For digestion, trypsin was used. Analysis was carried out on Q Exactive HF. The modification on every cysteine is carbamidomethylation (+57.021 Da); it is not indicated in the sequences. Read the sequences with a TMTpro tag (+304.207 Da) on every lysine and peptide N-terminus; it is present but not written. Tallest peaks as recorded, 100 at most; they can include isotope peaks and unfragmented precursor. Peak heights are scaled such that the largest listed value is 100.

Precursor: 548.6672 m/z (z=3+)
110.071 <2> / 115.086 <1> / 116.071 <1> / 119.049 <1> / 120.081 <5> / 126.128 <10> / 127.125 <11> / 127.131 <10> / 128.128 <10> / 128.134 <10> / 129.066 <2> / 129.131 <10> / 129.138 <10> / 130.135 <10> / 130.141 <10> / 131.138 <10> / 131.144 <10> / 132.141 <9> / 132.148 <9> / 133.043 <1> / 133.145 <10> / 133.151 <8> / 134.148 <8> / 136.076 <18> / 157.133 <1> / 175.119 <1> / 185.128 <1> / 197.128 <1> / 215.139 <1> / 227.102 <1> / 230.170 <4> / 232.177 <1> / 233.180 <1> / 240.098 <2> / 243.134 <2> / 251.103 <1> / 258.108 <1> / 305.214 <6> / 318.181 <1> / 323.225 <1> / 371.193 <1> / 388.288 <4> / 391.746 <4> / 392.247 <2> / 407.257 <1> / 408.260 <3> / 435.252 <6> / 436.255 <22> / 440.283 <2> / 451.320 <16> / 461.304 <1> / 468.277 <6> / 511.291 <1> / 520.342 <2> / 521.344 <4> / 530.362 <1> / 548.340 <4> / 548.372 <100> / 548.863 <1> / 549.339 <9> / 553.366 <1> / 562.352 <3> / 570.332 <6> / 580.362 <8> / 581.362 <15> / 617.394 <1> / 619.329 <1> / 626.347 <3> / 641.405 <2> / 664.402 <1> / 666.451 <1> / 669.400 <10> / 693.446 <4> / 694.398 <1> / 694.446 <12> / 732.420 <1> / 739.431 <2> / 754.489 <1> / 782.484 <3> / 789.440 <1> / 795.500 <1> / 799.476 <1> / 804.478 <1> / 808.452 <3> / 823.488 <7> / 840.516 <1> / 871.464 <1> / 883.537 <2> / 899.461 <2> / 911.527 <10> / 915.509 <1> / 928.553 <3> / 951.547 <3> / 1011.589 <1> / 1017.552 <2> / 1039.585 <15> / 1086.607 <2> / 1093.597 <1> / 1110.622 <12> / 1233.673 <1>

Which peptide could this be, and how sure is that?
YLLEQLEK, confident, 99%

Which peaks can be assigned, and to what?
y1 (451.320), y2 (580.362), y3 (693.446), b1 (468.277), b2 (581.362), b3 (694.446), b4 (823.488), b5 (951.547), y2-H2O (562.352), y4-NH3 (804.478), a1 (440.283), a2 (553.366), a3 (666.451), LEQ internal (371.193), Imm-Y (136.076), cleaved tag (305.214), reporter (126.128), reporter (127.125), reporter (127.131), reporter (128.128), reporter (128.134), reporter (129.131), reporter (129.138), reporter (130.135), reporter (130.141), reporter (131.138), reporter (131.144), reporter (132.141), reporter (132.148), reporter (133.145), reporter (133.151), reporter (134.148)

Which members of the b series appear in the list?
b1, b2, b3, b4 and b5.

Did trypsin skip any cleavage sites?
No missed sites.